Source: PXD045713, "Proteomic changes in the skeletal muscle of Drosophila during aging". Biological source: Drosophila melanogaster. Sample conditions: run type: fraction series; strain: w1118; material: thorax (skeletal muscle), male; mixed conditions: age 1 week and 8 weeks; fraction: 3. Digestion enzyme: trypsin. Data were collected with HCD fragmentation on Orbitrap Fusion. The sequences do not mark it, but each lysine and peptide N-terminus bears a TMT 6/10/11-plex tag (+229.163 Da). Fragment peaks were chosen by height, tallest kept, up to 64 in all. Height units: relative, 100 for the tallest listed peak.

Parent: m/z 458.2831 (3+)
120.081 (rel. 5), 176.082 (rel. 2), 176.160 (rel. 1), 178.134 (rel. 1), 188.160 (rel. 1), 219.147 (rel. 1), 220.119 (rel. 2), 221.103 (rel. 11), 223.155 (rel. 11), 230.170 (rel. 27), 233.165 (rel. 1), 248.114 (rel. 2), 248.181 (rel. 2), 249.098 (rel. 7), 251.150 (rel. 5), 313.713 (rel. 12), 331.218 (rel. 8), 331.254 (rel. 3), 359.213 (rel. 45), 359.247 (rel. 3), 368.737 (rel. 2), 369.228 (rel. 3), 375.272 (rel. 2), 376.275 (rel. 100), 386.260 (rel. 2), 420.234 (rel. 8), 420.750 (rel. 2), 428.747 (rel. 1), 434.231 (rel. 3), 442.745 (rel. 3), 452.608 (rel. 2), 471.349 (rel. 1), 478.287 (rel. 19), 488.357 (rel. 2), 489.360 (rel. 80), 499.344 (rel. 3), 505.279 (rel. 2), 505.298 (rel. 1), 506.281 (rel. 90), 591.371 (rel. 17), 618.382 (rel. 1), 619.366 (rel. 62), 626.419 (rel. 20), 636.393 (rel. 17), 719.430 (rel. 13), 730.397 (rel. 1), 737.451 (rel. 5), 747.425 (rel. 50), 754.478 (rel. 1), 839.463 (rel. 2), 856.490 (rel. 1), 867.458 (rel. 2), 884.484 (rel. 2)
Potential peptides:
1. EFLQHIK - 0.99
PTMs: only the fixed ones; Precursor mass error: -0.4 ppm; Share of listed intensity explained: 88%; Neutral mass: 1371.827 Da; Order not fixed by the main ion series: none
Explained peaks:
imm. F 120.081
HI-CO internal 223.155
cleaved tag 230.170
HI internal 251.150
y3++ 313.713
a1 331.218
b1 359.213
y1-NH3 359.247
y4-NH3++ 369.228
y1 376.275
b5-NH3++ 434.231
b5++ 442.745
precursor-NH3+++ 452.608
y2-H2O 471.349
a2 478.287
y2 489.360
b2 506.281
a3 591.371
b3 619.366
y3 626.419
a4 719.430
b4-NH3 730.397
y4-NH3 737.451
b4 747.425
y4 754.478
a5 856.490
b5-NH3 867.458
b5 884.484